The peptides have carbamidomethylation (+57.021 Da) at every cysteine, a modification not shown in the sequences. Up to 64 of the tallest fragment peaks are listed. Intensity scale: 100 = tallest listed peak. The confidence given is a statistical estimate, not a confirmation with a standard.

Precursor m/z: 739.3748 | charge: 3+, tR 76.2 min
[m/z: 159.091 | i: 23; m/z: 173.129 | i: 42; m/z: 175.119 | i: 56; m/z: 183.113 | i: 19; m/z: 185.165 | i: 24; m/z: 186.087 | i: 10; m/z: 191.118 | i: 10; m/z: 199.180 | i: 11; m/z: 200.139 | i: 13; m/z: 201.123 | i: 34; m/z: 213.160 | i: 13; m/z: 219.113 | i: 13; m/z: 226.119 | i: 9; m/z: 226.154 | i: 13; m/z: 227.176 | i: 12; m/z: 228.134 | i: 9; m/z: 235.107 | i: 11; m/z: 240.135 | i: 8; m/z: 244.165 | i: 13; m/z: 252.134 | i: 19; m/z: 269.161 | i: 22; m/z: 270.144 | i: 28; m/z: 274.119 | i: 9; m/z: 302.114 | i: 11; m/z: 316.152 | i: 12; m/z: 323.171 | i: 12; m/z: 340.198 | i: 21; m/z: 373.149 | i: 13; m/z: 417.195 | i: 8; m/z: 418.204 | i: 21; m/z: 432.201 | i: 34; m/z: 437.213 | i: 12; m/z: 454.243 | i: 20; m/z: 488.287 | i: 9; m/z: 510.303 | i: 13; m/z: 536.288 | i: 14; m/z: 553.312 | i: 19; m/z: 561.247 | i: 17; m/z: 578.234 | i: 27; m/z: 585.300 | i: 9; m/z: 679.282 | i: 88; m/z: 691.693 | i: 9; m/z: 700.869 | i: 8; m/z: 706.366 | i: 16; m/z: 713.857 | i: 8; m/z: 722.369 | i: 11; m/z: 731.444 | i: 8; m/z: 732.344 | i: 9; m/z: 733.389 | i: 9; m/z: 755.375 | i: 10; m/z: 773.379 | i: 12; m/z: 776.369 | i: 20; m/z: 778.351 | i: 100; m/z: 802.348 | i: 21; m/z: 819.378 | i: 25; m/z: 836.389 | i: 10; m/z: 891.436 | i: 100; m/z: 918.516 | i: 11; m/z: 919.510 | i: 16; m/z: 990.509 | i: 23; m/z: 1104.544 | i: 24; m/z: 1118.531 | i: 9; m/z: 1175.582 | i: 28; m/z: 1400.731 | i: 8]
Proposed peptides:
- VTSIDWAPK(+43.01)ANVLVTCGADR | 0.90
Formula: C95H154N28O31S; Monoisotopic mass: 2215.1056 Da; Precursor mass error: -1.3 ppm; Explained intensity: 66%; Neutral mass: 2215.103 Da; Stretches of unproven order: V1-T2, S3-A7, P8-K9, G17-D19
Peak assignments: [(778.351, "y7"), (891.436, "y8"), (679.282, "y6"), (175.119, "y1"), (173.129, "a2"), (201.123, "b2"), (270.144, "b3-H2O"), (1175.582, "y11"), (578.234, "y5"), (185.165, "int VL-CO"), (1104.544, "y10"), (990.509, "y9"), (159.091, "imm W"), (269.161, "int PK(+43.01)"), (418.204, "y4"), (340.198, "int APK(+43.01)"), (454.243, "int PK(+43.01)AN"), (553.312, "int PK(+43.01)ANV"), (183.113, "b2-H2O"), (213.160, "int VL"), (373.149, "int DWA"), (437.213, "y8-H2O++"), (773.379, "b7"), (316.152, "int SID"), (722.369, "y13++"), (302.114, "int DW"), (186.087, "int AN"), (755.375, "b7-H2O"), (274.119, "int DW-CO"), (417.195, "int TSID"), (713.857, "y13-NH3++")]

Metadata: Sample: Dreissena polymorpha. Proteolysis was carried out with trypsin. MS instrument: Q Exactive.